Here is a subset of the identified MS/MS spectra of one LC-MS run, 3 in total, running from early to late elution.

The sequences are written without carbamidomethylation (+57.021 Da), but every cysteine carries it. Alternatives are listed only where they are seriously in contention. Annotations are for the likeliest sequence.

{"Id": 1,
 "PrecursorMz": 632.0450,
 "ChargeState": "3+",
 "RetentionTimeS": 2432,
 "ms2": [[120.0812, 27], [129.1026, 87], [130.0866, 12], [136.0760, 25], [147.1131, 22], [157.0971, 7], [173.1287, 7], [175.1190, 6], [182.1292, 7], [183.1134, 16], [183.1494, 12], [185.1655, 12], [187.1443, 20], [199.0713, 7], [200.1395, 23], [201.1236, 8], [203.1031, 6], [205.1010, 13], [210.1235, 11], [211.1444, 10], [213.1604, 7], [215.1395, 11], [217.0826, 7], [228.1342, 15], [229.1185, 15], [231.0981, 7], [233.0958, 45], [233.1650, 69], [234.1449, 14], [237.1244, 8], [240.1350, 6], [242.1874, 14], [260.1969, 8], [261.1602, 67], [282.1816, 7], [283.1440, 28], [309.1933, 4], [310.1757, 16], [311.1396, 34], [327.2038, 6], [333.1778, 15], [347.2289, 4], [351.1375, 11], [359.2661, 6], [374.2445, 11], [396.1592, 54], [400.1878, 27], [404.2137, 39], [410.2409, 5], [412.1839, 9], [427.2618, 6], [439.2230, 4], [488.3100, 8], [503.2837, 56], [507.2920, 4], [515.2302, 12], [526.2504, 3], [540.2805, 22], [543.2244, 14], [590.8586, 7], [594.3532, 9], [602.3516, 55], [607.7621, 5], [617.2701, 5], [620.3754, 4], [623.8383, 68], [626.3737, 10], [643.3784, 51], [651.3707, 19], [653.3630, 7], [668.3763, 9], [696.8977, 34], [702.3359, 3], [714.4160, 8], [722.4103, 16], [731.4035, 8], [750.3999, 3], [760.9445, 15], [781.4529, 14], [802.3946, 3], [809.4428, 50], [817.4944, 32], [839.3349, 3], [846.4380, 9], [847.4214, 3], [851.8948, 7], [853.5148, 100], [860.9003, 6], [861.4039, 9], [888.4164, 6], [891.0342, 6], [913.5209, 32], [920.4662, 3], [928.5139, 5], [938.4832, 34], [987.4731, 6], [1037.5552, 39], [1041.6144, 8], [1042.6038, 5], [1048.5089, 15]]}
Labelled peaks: 147.11 = y1 +K, 234.14 = y2 +S, 347.23 = y3 +L, 643.38 = y6 +PQA, 853.51 = y8 +PL, 427.26 = y8++, 590.86 = y11++ +AQK, 696.90 = y13++ +PN[Deamidated], 760.94 = y14++ +K, 817.49 = y15++ +I, 594.35 = y16+++ +F, 261.16 = b2 +IF, 374.24 = b3 +I, 714.42 = b6 +KPN[Deamidated], 913.52 = b8 +AQ, 1041.61 = b9 +K, 626.37 = b11++ +PL, 129.10 = y1-H2O, 130.09 = y1-NH3, 201.12 = y4-NH3++, 233.17 = a2, 410.24 = int(LPQA), 412.18 = int(PN[Deamidated]AQ), 507.29 = int(PLPQA), 540.28 = int(PN[Deamidated]AQK), 620.38 = int(PLPQAL), 120.08 = immonium F
Call: IFIKPN[Deamidated]AQKPLPQALSK, probability 98%
Share of listed intensity explained: 38% | Bonds covered: 11 of 16 | Source protein: Exosome complex component 10 (EXOSC10, Q01780) | Location: 202-218 | Organism: Homo sapiens

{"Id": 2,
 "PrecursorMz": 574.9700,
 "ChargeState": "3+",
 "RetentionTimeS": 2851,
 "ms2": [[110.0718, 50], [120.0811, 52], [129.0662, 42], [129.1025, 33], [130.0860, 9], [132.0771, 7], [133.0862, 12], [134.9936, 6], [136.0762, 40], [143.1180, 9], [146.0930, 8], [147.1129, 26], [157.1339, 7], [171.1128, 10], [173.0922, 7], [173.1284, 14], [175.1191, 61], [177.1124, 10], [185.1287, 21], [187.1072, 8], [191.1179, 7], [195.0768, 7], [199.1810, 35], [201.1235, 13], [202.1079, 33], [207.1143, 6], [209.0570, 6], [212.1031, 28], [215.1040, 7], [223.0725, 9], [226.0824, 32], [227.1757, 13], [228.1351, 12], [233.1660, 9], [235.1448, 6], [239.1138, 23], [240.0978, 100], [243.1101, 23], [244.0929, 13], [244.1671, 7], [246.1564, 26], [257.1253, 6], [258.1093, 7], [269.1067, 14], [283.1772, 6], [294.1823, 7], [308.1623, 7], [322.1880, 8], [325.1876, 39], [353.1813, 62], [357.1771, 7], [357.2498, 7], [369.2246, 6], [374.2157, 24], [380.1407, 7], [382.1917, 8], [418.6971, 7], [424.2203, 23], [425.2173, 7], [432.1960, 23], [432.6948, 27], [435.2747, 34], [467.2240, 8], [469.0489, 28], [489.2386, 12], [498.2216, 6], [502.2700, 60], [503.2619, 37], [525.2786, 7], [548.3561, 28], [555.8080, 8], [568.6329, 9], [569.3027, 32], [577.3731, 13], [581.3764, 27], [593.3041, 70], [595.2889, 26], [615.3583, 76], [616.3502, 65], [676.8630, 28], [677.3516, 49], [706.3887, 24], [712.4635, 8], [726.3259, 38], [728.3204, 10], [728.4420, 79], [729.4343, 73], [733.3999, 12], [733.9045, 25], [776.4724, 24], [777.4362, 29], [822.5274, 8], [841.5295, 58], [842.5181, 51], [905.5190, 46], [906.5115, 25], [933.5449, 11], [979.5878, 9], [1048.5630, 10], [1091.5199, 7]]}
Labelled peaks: 175.12 = y1 +R, 246.16 = y2 +A, 374.22 = y3 +Q, 503.26 = y4 +Q[Deamidated], 616.35 = y5 +I, 729.43 = y6 +L, 842.52 = y7 +L, 979.59 = y8 +H, 555.81 = y9++ +M, 677.35 = y11++ +NE, 733.90 = y12++ +I, 257.13 = b2 +QQ, 239.11 = b2-H2O, 240.10 = b2-NH3, 353.18 = b3-NH3, 467.22 = b4-NH3, 595.29 = b5-H2O, 726.33 = b6-H2O, 432.20 = b7-H2O++, 432.69 = b7-NH3++, 489.24 = b8-NH3++, 569.30 = precursor-NH3+++, 357.18 = int(INE), 382.19 = int(MHL), 110.07 = immonium H
Call: QQINEMHLLIQ[Deamidated]QAR, probability 95%
Share of listed intensity explained: 37% | Bonds covered: 11 of 13 | Source protein: Exosome complex component 10 (EXOSC10, Q01780) | Location: 564-577 | Organism: Homo sapiens

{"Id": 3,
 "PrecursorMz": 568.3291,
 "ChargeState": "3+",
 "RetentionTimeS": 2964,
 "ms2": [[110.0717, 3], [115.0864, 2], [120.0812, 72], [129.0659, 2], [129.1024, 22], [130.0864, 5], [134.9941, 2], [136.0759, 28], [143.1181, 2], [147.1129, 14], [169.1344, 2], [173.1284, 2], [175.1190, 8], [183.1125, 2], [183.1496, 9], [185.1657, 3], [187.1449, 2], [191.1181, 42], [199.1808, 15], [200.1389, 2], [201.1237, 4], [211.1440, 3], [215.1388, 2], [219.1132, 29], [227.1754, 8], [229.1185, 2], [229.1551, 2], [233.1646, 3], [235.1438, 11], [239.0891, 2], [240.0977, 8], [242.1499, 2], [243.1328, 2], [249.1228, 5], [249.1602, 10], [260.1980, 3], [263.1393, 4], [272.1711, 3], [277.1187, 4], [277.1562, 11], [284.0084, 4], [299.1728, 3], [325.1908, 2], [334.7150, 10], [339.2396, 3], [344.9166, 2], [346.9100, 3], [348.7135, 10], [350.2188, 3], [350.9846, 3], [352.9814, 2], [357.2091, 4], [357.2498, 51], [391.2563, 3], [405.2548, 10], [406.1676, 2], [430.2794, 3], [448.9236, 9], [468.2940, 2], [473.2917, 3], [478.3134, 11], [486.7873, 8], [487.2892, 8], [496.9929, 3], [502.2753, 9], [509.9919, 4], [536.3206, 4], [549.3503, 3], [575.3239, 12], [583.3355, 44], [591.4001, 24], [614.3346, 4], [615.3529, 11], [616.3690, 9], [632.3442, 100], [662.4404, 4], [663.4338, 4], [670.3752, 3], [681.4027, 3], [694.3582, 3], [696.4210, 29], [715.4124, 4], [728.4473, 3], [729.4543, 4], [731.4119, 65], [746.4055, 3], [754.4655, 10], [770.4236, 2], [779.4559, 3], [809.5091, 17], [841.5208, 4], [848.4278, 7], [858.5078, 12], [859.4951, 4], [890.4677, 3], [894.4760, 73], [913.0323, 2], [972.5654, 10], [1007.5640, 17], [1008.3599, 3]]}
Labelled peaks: 147.11 = y1 +K, 260.20 = y2 +L, 357.25 = y3 +P, 575.32 = y5 +SM, 632.34 = y6 +G, 731.41 = y7 +V, 894.48 = y8 +Y, 1007.56 = y9 +L, 219.11 = b2 +FA, 583.34 = b5 +KVH, 696.42 = b6 +I, 348.71 = b6++, 809.51 = b7 +L, 405.25 = b7++, 972.57 = b8 +Y, 486.79 = b8++, 536.32 = b9++ +V, 129.10 = y1-H2O, 130.09 = y1-NH3, 339.24 = y3-H2O, 614.33 = y6-H2O, 670.38 = y12-NH3++, 770.42 = b14-NH3++, 191.12 = a2, 183.15 = int(PL-CO), 199.18 = int(IL-CO), 200.14 = int(AK), 211.14 = int(PL), 227.18 = int(IL), 235.14 = int(YV-CO), 249.16 = int(LY-CO), 263.14 = int(YV), 277.16 = int(LY), 350.22 = int(VHI), 478.31 = int(KVHI), 110.07 = immonium H, 120.08 = immonium F, 136.08 = immonium Y, 487.29 = b8++ isotope
Call: FAKVHILYVGSMPLK, probability 99%
Share of listed intensity explained: 75% | Bonds covered: 10 of 14 | Source protein: Exosome complex component CSL4 (EXOSC1, Q9Y3B2) | Location: 82-96 | Organism: Homo sapiens

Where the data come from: The sample was sourced from Homo sapiens. The digest was prepared with trypsin. Fragmentation type: HCD.